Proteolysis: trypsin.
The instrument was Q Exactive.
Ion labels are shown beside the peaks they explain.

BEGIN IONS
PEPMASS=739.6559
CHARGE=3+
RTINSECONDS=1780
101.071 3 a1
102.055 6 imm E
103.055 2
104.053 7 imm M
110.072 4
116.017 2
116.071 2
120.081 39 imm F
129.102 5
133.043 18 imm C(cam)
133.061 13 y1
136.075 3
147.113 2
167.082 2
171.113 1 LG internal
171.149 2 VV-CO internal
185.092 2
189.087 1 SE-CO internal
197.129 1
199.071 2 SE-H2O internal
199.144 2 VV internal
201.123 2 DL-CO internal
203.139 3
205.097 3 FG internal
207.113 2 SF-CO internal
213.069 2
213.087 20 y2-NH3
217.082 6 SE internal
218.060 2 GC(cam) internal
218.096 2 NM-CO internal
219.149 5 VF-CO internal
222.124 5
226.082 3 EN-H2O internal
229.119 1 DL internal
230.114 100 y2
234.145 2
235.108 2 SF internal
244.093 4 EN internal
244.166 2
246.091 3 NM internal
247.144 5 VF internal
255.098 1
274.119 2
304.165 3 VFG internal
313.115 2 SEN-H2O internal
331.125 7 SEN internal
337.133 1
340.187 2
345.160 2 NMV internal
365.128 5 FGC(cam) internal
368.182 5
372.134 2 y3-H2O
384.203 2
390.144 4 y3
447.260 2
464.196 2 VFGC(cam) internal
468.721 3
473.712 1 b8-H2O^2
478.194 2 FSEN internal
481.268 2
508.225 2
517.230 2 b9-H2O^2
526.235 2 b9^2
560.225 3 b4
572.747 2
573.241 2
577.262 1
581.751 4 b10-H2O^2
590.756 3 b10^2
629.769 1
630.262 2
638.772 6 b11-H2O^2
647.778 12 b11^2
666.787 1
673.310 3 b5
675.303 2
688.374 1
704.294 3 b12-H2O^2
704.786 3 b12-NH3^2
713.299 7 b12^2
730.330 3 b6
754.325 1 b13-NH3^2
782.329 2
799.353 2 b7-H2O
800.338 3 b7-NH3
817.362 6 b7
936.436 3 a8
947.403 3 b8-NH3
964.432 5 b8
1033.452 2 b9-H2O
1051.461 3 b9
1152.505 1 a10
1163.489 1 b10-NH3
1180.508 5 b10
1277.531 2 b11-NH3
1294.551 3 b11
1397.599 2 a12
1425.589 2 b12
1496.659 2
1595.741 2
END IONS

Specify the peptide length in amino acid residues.
19 residues in total.

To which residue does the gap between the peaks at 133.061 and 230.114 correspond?
It works out to 97.053, which fits proline (P) (residue mass 97.053).

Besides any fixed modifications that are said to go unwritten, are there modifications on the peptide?
Yes, this peptide has carbamidomethylation on C2 and carbamidomethylation on C17.

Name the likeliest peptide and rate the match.
QC(cam)RDLGSFSENMVVFGC(cam)PN, confident, 99%

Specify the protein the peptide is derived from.
Complement C3 (C3, F7BTW7), residues 1644 to 1662.